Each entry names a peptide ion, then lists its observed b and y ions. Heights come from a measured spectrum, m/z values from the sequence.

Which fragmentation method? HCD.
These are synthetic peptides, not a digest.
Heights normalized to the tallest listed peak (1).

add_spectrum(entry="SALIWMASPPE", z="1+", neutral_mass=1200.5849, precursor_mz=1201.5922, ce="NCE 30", mz=[159.076,245.113,272.160,342.166,385.245,429.198,571.324,702.364,773.401,860.433], height=[0.020,0.270,0.170,1.000,0.110,0.070,0.090,0.070,0.050,0.070], assignment=["b2+","y2+","b3+","y3+","b4+","y4+","b5+","b6+","b7+","b8+"])

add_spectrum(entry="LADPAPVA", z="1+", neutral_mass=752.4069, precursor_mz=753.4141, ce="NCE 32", mz=[185.128,189.123,286.176,300.155,357.213,397.208,454.266,468.245,565.298,664.366], height=[0.030,0.050,1.000,0.200,0.070,0.150,0.210,0.260,0.020,0.050], assignment=["b2+","y2+","y3+","b3+","y4+","b4+","y5+","b5+","b6+","b7+"])

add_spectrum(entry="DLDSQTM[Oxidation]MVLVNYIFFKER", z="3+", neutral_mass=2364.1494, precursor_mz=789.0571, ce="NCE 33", mz=[175.119,229.118,304.162,344.145,363.700,420.242,431.177,432.257,501.774,558.795,579.325,608.330,660.284,664.872,714.406,726.393,779.926,807.319,839.477,853.444,903.968,938.359,967.997,1002.541,1011.513,1069.026,1116.584,1150.512,1215.652,1328.736,1427.805,1558.845,1705.880], height=[0.220,0.950,0.170,0.570,0.110,0.040,0.170,0.220,0.070,0.120,0.390,0.150,0.060,0.240,0.120,0.960,0.210,0.040,0.490,0.120,0.220,0.020,0.020,0.390,0.070,0.100,1.000,0.020,0.680,0.770,0.250,0.140,0.020], assignment=["y1+","b2+","y2+","b3+","y5++","y6++","b4+","y3+","y7++","y8++","y4+","y9++","b6+","y10++","y11++","y5+","y12++","b7+","y6+","y13++","y14++","b8+","y15++","y7+","y16++","y17++","y8+","b10+","y9+","y10+","y11+","y12+","y13+"])

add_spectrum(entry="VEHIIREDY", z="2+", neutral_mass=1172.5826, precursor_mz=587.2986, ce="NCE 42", mz=[182.081,348.172,366.177,473.243,582.252,695.336,808.420,945.479,1074.521], height=[0.170,0.090,0.280,0.110,0.150,0.770,1.000,0.280,0.070], assignment=["y1+","y5++","b3+","y7++","y4+","y5+","y6+","y7+","y8+"])

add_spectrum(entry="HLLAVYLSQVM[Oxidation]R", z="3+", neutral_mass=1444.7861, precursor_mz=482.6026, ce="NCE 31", mz=[175.119,211.115,251.150,318.660,322.154,349.205,364.234,375.202,421.223,435.271,449.263,534.340,549.281,598.329,636.313,697.403,749.397,810.487,912.461], height=[0.110,0.010,0.270,0.030,0.110,0.010,0.120,0.020,0.260,0.440,0.030,1.000,0.190,0.080,0.640,0.690,0.150,0.050,0.020], assignment=["y1+","y3++","b2+","y5++","y2+","b6++","b3+","y6++","y3+","b4+","b8++","b5+","y4+","y10++","y5+","b6+","y6+","b7+","y7+"])

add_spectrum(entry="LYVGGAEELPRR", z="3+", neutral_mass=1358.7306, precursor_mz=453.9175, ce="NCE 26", mz=[175.119,271.182,277.155,335.703,428.273,464.254,492.765,541.357,542.299,623.831], height=[0.020,0.020,0.130,0.010,0.010,0.040,0.460,0.010,1.000,0.230], assignment=["y1+","y4++","b2+","y5++","y3+","y8++","y9++","y4+","y10++","y11++"])

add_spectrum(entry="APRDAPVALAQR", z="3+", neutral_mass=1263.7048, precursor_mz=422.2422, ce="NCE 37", mz=[169.097,175.119,220.616,244.153,256.135,303.178,304.661,325.198,354.195,374.215,440.225,487.299,511.262,558.336,608.315,657.404,707.383,778.421], height=[0.050,0.390,0.090,0.020,0.080,0.170,0.380,0.040,0.020,0.770,0.580,0.520,1.000,0.710,0.040,0.080,0.190,0.120], assignment=["b2+","y1+","b4++","y4++","b5++","y2+","b6++","b3+","b7++","y3+","b4+","y4+","b5+","y5+","b6+","y6+","b7+","b8+"])

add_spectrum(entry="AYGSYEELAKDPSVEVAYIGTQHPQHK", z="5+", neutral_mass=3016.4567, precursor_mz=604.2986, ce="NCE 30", mz=[147.113,235.108,284.172,292.129,323.675,349.189,379.161,412.230,438.228,466.738,509.283,523.281,542.225,565.293,604.812,614.280,640.331,646.342,662.806,671.267,689.865,702.364,706.322,754.386,755.857,774.401,800.310,803.920,820.378,847.436,869.912,875.448,895.963,905.431,913.394,932.470,953.476,984.431,1045.554,1208.617,1227.553,1279.654], height=[0.120,0.310,0.110,0.060,0.010,0.010,0.040,0.020,0.060,0.500,0.460,0.470,0.020,0.020,1.000,0.040,0.720,0.100,0.030,0.040,0.260,0.040,0.100,0.200,0.070,0.070,0.040,0.040,0.120,0.020,0.020,0.060,0.020,0.020,0.050,0.390,0.040,0.040,0.090,0.020,0.080,0.010], assignment=["y1+","b2+","y2+","b3+","y5++","y9+++","b4+","y3+","y7++","y8++","y4+","y9++","b5+","y15+++","y10++","b11++","y11++","y5+","b12++","b6+","y12++","y19+++","b13++","y13++","b14++","y6+","b7+","y14++","b15++","y15++","b16++","y7+","y16++","b17++","b8+","y8+","y17++","b9+","y9+","y10+","b11+","y11+"])

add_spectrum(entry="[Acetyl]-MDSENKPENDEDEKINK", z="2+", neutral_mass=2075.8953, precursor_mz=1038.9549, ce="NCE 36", mz=[147.113,261.156,289.085,374.240,376.117,502.335,505.160,619.203,631.377,665.810,729.857,746.404,747.298,844.351,875.447,894.916,908.881,973.393,990.474,1104.517,1202.463,1233.559,1330.612,1446.533,1458.707,1575.575,1703.670], height=[0.180,1.000,0.890,0.480,0.480,0.290,0.180,0.070,0.310,0.080,0.080,0.110,0.070,0.150,0.140,0.070,0.070,0.090,0.040,0.100,0.110,0.050,0.750,0.100,0.030,0.050,0.030], assignment=["y1+","y2+","b2+","y3+","b3+","y4+","b4+","b5+","y5+","y11++","y12++","y6+","b6+","b7+","y7+","y15++","b15++","b8+","y8+","y9+","b10+","y10+","y11+","b12+","y12+","b13+","b14+"])

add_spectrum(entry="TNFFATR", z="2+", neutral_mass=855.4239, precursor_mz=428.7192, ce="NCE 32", mz=[175.119,216.098,247.640,276.167,321.174,347.204,363.166,494.272,641.341,755.383], height=[0.230,0.640,0.010,0.130,0.010,0.860,0.050,0.780,1.000,0.130], assignment=["y1+","b2+","y4++","y2+","y5++","y3+","b3+","y4+","y5+","y6+"])

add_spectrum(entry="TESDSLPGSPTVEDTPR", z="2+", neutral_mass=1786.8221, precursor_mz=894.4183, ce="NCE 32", mz=[231.098,272.172,318.130,373.219,433.157,457.733,488.246,520.189,578.286,617.289,633.273,634.828,716.357,914.458,1001.490,1058.511,1155.564,1268.648,1355.680,1557.739], height=[0.100,0.040,0.030,0.110,0.030,0.010,0.030,0.040,0.070,0.030,0.020,0.010,0.010,0.150,0.030,0.060,1.000,0.030,0.020,0.010], assignment=["b2+","y2+","b3+","y3+","b4+","y8++","y4+","b5+","y11++","y5+","b6+","y12++","y6+","y8+","y9+","y10+","y11+","y12+","y13+","y15+"])

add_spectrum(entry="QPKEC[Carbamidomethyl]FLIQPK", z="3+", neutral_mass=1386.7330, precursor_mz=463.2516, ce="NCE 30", mz=[147.113,226.119,244.166,299.700,322.147,354.214,372.224,373.234,483.256,485.308,517.771,581.818,598.392,643.287,745.461,790.355,903.439,905.491], height=[0.230,0.050,1.000,0.040,0.080,0.180,0.130,0.060,0.250,0.710,0.050,0.050,0.560,0.410,0.230,0.190,0.030,0.050], assignment=["y1+","b2+","y2+","y5++","b5++","b3+","y3+","y6++","b4+","y4+","y8++","y9++","y5+","b5+","y6+","b6+","b7+","y7+"])